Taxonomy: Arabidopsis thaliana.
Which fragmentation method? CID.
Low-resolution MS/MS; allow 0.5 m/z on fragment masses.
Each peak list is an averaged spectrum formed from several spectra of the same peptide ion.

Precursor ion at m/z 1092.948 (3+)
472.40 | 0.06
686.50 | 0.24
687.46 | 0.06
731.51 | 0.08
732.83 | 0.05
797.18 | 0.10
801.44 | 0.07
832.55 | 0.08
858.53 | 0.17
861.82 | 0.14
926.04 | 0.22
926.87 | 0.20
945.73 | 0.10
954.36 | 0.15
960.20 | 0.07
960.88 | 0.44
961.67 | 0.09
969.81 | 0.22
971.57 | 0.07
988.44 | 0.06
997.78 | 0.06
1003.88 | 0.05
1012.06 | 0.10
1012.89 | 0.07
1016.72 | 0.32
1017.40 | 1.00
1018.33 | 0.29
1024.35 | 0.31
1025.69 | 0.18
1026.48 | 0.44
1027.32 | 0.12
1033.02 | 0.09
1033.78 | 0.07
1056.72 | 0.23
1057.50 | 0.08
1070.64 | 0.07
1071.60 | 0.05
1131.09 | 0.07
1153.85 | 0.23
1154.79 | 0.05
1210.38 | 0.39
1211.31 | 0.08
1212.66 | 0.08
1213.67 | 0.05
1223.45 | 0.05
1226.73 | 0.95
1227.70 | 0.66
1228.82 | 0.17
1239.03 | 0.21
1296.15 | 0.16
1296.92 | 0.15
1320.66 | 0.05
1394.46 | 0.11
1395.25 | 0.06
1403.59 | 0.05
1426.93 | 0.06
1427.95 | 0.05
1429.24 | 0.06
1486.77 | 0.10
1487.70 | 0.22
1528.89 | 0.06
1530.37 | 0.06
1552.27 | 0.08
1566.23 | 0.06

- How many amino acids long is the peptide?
  25 amino acid residues.

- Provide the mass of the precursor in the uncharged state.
  3275.822 Da, calculated as (m/z − 1.00728) × 3.

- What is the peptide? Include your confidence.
  [+304.2054]-GFEK[+304.2054]PSPIQEESIPIALTGSDILAR
Probability correct: 99%

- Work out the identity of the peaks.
  y4 at 472.40, y7 +GSD at 731.51, y8 +T at 832.55, y9 +L at 945.73, y10 +A at 1016.72, y12 +PI at 1226.73, y14 +SI at 1426.93, y19²⁺ at 1012.06, b4 at 1070.64, b9²⁺ at 797.18, b10²⁺ +E at 861.82, b11²⁺ +E at 926.04, b12²⁺ +S at 969.81, b13²⁺ +I at 1026.48, b15²⁺ +PI at 1131.09, b17²⁺ +AL at 1223.45, b21²⁺ at 1403.59, b24²⁺ +ILA at 1552.27, b21-H2O²⁺ at 1394.46, b12-H2O²⁺ or b12-NH3²⁺ at 960.88, b4 13C at 1071.60, y12 13C at 1227.70, y14 13C at 1427.95

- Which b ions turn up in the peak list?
  b4, b9, b10, b11, b12, b13, b15, b17, b21 and b24.

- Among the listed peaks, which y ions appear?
  y4, y7, y8, y9, y10, y12, y14 and y19.

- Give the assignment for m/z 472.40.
  Identity of m/z 472.40: y4 - the last 4 residues (ILAR), charge 1+.